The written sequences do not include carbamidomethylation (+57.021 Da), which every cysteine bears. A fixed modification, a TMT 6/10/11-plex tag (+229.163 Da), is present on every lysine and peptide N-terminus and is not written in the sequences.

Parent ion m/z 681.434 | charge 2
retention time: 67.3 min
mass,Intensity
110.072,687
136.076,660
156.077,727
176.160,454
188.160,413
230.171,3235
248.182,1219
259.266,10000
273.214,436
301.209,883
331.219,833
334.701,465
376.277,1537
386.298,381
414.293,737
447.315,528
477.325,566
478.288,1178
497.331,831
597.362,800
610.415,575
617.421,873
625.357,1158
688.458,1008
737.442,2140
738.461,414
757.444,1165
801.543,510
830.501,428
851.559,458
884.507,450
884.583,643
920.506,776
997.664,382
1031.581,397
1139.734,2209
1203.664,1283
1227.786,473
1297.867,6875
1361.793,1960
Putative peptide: ALM(ox)IAGLAK
Confidence: 90%
Formula: C56[13C]8H114N12[15N]2O15S
Calculated monoisotopic mass: 1360.8518 Da
Intensity explained: 26%
Bond coverage: 7 of 8
Organism: Bacillus subtilis
Observed mass: 1360.853 Da
Cleavage: one end was not made by the enzyme
What each peak is: whole tag at 230.171, a1 at 273.214, b1 at 301.209, y1 at 376.277, a2 at 386.298, b2 at 414.293, y2 at 447.315, b3-64 at 497.331, b4-64 at 610.415, y4 at 617.421, y5 at 688.458, y6 at 801.543, b7-64 at 851.559, y7-64 at 884.583, y8-64 at 997.664

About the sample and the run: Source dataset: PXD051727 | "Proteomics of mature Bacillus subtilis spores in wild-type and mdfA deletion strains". Organism: Bacillus subtilis PY79. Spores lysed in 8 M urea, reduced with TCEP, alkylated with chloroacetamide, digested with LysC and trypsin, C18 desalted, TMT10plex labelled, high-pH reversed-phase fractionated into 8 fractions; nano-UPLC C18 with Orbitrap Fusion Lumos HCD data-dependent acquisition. The sample: strain: PY79; material: mature spores; extract: high pH reversed-phase peptide fraction; fraction: 7. Digested with trypsin.